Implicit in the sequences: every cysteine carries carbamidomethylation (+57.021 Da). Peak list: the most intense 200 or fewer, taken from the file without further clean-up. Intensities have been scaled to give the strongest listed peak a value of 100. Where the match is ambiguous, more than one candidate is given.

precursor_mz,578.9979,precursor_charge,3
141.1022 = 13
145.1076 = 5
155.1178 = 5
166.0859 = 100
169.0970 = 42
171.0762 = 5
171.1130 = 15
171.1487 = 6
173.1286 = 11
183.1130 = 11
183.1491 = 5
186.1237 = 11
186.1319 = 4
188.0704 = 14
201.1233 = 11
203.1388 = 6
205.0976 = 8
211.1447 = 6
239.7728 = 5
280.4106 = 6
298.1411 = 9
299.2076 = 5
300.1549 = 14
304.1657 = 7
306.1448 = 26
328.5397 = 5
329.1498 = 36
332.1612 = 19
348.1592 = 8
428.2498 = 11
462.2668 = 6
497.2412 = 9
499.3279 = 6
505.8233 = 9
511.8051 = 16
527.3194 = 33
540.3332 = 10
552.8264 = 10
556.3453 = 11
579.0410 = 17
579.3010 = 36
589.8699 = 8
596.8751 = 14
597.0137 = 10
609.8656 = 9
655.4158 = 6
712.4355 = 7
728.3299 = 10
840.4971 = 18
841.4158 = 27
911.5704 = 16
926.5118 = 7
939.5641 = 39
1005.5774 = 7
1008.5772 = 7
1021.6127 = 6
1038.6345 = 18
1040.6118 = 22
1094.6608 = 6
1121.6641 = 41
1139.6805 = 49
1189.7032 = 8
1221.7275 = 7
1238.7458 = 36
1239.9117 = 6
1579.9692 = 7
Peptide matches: {"LGKEVKNAVVTVPAYF": 0.99}
Modifications: none; Chemical formula: C82H131N19O22; Intensity explained: 58%; Protein match: Heat shock 70 kDa protein C (hsp-3, P27420); Protein positions: 166-181; Species: Caenorhabditis elegans; Observed mass: 1733.972 Da; Order taken from the database: L1-G2, N7-A8, P13-A14
Interpreted peaks:
- b3-H2O^2, 141.10
- y1, 166.09
- int. PA, 169.10
- b2, 171.11
- int. VT-CO, 173.13
- int. VT-H2O, 183.11
- int. GK, 186.12
- int. VT, 201.12
- b3, 299.21
- y2, 329.15
- int. PAY, 332.16
- b4, 428.25
- y4, 497.24
- a5, 499.33
- b5, 527.32
- b6, 655.42
- b8, 840.50
- a9, 911.57
- b9, 939.56
- b10-NH3, 1021.61
- b10, 1038.63
- b11-H2O, 1121.66
- b11, 1139.68
- b12-NH3, 1221.73
- b12, 1238.75

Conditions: The analysed material came from Caenorhabditis elegans. Experimental condition: strain: syp-4::ha(ie29); gfp::cosa-1(meIs8); genotype: HA-tagged SYP-4, GFP-tagged COSA-1; material: meiotic nuclei from germline; time: young adult (48 hours after L1); medium: peptone-enriched nematode growth medium with E. coli OP50; treatment: bait: anti-HA antibody (SYP-4::HA); extract: anti-HA immunoprecipitation, in-gel digestion. The protease here was chymotrypsin.